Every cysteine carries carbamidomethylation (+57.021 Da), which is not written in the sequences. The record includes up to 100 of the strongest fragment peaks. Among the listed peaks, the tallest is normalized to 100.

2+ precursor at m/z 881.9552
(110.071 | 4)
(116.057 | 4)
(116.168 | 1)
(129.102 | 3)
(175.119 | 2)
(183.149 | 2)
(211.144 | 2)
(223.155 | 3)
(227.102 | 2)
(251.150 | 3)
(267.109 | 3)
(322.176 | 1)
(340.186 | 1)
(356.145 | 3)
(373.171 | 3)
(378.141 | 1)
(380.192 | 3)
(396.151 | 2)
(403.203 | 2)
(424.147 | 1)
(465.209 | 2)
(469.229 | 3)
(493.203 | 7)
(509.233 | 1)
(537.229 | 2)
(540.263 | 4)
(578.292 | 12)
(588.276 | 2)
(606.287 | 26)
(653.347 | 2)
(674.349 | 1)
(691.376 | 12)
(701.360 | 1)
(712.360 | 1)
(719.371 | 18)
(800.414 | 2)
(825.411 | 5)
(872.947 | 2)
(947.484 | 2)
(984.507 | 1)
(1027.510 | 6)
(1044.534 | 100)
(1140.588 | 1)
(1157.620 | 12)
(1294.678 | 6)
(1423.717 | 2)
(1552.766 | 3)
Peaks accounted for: 110.07 imm H; 175.12 y1; 183.15 a2; 211.14 b2; 223.16 int. HI-28; 227.10 int. PE; 251.15 int. HI; 267.11 int. EH; 322.18 b3-18; 340.19 b3; 356.15 int. PEE; 378.14 int. EEH-18; 380.19 int. EHI; 396.15 int. EEH; 403.20 y3; 469.23 b4; 493.20 int. PEEH; 509.23 int. EEHI; 540.26 y4; 578.29 a5; 588.28 b5-18; 606.29 b5; 653.35 y5; 691.38 a6; 701.36 b6-18; 712.36 y11^2; 719.37 b6; 800.41 y6; 825.41 y13^2; 872.95 precursor-18^2; 947.48 y7; 1027.51 y8-17; 1044.53 y8; 1140.59 y9-17; 1157.62 y9; 1294.68 y10; 1423.72 y11; 1552.77 y12
Possible sequences:
* LPEEHIPFFLHNNR, firm
Elemental formula: C82H119N23O21
Calculated mass: 1761.8951 Da
Matched intensity: 94%
Bonds covered: 12 of 13
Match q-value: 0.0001
Protein's organism: Homo sapiens
Observed mass: 1761.896 Da
Stretches of unproven order: none

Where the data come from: Taxon: Homo sapiens. The sample: material: right atrium biopsy; clinical group: mitral valve regurgitation; fraction: 4. Digestion enzyme: trypsin. The instrument was Q Exactive, and the fragmentation method was HCD.